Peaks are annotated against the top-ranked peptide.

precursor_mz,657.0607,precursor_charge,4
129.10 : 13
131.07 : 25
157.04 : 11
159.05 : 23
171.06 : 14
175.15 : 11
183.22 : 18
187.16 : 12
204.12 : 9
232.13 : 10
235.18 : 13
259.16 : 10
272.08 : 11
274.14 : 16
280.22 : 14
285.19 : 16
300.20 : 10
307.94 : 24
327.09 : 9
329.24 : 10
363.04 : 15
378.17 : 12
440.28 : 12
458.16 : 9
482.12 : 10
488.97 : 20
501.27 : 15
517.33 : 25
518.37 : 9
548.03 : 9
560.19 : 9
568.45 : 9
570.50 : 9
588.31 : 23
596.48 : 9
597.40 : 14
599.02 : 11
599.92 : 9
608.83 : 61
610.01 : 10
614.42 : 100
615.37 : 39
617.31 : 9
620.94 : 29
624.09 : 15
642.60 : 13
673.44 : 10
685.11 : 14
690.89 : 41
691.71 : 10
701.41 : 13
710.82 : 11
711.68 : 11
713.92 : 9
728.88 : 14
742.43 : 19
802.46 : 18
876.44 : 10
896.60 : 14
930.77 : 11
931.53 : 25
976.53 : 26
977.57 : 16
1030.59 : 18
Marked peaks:
131.07 a2
159.05 b2
175.15 y1
259.16 y5²⁺
307.94 y6²⁺
329.24 b4
440.28 b5-H2O or y8²⁺
488.97 y9²⁺
517.33 y5
518.37 y5 M+1
614.42 y6
615.37 y6 M+1
642.60 y12²⁺
710.82 y13²⁺
742.43 y7
976.53 y9
977.57 y9 M+1
Candidates: {"SALGEPIS[+79.9663]PTGDHHGLPHQPPASSR": "likely", "SALGEPISPT[+79.9663]GDHHGLPHQPPASSR": "unlikely"}
These differ only in where the modification sits.
Observed mass: 2624.214 Da

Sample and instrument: Sample species: Mus musculus. The mass spectrometer used for acquisition was Orbitrap Fusion Lumos. Fragment m/z values are accurate only to about 0.5.